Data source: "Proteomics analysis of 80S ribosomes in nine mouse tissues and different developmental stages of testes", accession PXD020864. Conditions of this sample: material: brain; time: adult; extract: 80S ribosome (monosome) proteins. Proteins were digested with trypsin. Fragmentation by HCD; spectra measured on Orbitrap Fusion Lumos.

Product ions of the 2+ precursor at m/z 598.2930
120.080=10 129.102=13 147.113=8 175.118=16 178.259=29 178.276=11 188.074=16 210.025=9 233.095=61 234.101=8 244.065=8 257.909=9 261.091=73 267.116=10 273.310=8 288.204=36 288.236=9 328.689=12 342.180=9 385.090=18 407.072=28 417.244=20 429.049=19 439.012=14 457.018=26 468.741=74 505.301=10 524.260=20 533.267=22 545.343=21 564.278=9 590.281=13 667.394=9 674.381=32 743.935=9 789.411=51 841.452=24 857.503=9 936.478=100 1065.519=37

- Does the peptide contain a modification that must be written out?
  Nope.

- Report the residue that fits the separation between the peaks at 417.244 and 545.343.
  The step is 128.099; lysine (K) has residue mass 128.095 and matches it.

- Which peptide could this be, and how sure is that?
  1. MEFNEKELR (confidence 0.99)

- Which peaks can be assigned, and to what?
  120.080: immonium F
175.118: y1
233.095: a2
261.091: b2
288.204: y2
328.689: y5-H2O²⁺
417.244: y3
524.260: y8-NH3²⁺
545.343: y4
674.381: y5

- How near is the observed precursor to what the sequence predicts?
  The theoretical value, m/z 598.2924, yields a relative error of +1.0 ppm.